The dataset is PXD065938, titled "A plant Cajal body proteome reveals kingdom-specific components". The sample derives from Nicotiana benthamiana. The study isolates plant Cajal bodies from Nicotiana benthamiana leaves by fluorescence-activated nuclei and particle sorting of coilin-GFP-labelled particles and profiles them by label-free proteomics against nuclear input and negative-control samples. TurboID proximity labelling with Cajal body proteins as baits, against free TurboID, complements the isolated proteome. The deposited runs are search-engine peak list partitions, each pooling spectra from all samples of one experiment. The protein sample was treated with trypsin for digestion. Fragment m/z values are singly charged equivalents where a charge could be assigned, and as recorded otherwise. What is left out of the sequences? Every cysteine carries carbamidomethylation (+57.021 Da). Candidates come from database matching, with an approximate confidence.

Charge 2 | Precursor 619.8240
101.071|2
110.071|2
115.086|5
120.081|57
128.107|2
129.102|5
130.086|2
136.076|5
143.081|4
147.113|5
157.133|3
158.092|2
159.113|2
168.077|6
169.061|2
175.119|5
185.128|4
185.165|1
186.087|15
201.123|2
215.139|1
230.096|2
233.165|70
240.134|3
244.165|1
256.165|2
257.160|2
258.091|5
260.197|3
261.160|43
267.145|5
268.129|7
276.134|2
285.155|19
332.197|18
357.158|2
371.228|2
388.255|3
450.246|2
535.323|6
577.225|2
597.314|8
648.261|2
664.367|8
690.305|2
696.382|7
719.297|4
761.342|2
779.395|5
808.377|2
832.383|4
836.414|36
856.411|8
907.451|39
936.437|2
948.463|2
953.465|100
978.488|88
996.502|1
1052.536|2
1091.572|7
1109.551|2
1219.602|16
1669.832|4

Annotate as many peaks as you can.
- imm. Q, 101.071
- internal-AA-28, 115.086
- imm. F, 120.081
- y1-18, 129.102
- y1-17, 130.086
- internal-AA, 143.081
- y1, 147.113
- internal-LA-28, 157.133
- internal-LA, 185.128
- a2, 233.165
- internal-LAA, 256.165
- y2, 260.197
- b2, 261.160
- internal-FQ, 276.134
- b3, 332.197
- y3-17, 371.228
- y3, 388.255
- y4, 535.323
- y5, 664.367
- y6, 779.395
- y7, 836.414
- y8, 907.451
- y9, 978.488
- y10, 1091.572

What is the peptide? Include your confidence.
FLAAGDEFQIK (confidence 0.99)